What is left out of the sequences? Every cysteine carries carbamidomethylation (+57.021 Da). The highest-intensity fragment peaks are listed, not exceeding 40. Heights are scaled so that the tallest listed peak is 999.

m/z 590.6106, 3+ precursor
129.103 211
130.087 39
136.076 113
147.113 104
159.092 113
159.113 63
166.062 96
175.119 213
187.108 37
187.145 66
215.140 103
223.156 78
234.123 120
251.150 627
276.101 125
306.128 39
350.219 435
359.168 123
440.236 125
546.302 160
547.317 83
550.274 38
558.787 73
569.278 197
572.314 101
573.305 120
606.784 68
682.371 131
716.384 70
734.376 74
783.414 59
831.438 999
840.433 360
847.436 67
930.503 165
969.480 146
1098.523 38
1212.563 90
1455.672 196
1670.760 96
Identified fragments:
- 175.119: y1+
- 440.236: y3+
- 569.278: y4+
- 682.371: y5+
- 783.414: y6+
- 840.433: y7+
- 969.480: y8+
- 1098.523: y9+
- 1212.563: y10+
- 606.784: y10++
- 1455.672: y12+
- 1670.760: y14+
- 187.108: b2+
- 159.113: a2+
- 159.092: W immonium
Putative IDs:
1. VSQGWNEEGTLEQHR [almost certain, 99%]
Modified residues: none
Theoretical neutral mass: 1768.8129 Da
Error: -1.6 ppm
Share of listed intensity explained: 31%
Cleavages seen: 12 of 14
Protein's organism: Sordaria macrospora

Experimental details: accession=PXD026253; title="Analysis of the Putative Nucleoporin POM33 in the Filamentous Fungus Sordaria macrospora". Origin (species): Sordaria macrospora. The sample: material: mycelium; medium: biomalt maize medium (BMM), liquid; time: 3 days growth; extract: anti-TagRFP-T pulldown, in-gel tryptic digest. enzyme=trypsin. Instrument for these spectra: Q Exactive HF. Fragments with a clear isotope pattern were recalculated as singly charged ions.